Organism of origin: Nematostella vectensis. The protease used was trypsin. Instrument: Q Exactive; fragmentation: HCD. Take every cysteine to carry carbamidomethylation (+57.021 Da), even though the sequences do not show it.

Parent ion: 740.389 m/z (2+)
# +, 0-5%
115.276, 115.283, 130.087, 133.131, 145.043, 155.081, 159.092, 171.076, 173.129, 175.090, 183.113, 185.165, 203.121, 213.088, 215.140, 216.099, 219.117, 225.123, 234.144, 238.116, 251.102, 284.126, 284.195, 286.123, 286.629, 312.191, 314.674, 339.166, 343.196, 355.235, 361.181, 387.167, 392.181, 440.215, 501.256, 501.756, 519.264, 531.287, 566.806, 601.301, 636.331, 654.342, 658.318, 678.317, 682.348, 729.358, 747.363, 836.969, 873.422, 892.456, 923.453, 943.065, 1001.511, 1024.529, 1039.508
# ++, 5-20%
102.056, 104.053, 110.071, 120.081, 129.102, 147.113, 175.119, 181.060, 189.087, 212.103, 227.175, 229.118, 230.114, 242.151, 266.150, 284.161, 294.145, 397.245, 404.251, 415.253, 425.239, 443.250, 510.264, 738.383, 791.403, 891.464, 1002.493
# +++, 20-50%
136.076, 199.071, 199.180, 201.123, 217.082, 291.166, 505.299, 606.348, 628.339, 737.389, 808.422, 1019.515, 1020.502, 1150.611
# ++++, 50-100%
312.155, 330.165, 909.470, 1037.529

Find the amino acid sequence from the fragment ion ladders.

Neutral mass 1478.763 Da (precursor m/z 740.389, 2+).

Beginning at water plus a proton (19.018), read the y ions from the C-terminus:
y1 147.113: +128.095 = K
y2 234.144: +87.031 = S
y3 291.166: +57.022 = G
y4 404.251: +113.085 = L/I
y5 505.299: +101.048 = T
y6 606.348: +101.049 = T
y7 737.389: +131.041 = M
y8 808.422: +71.033 = A
y9 909.470: +101.048 = T
y10 1037.529: +128.059 = Q
y11 1150.611: +113.082 = L/I
From the final y ion to the full peptide (MH+): 329.16 = a gap of unknown composition

We read the b series from the N-terminus, starting from a proton (1.007):
b2 217.082: +216.075 = a gap that fits D + T, or E + S (order open)
b3 330.165: +113.083 = L/I
b4 443.250: +113.085 = L/I

That gives [216.075 Da]LLQTAMTTLGSK; these steps do not settle the rest. I and L are not distinguished.

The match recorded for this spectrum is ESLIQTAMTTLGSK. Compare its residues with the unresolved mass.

- ES: calculated 216.075, observed 216.075
The peptide's calculated mass is 1478.765 Da.

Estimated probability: 99%
Labelled peaks: 102.06 is a1, 104.05 is imm M, 129.10 is y1-H2O, 130.09 is y1-NH3, 147.11 is y1, 173.13 is internal SL-CO, 183.11 is internal SL-H2O, 189.09 is a2, 199.07 is b2-H2O, 199.18 is internal LI-CO, 201.12 is internal SL, 212.10 is internal QT-H2O, 215.14 is internal TL, 217.08 is b2, 227.18 is internal LI, 230.11 is internal QT, 234.14 is y2, 242.15 is internal IQ, 291.17 is y3, 312.16 is b3-H2O, 330.17 is b3, 343.20 is internal IQT, 355.24 is internal LIQ, 404.25 is y4, 415.25 is a4, 425.24 is b4-H2O, 443.25 is b4, 505.30 is y5, 510.26 is y10-H2O^2, 519.26 is y10^2, 566.81 is y11-H2O^2, 606.35 is y6, 654.34 is b6-H2O, 737.39 is y7, 791.40 is y8-NH3, 808.42 is y8, 891.46 is y9-H2O, 909.47 is y9, 1019.52 is y10-H2O, 1020.50 is y10-NH3, 1037.53 is y10, 1150.61 is y11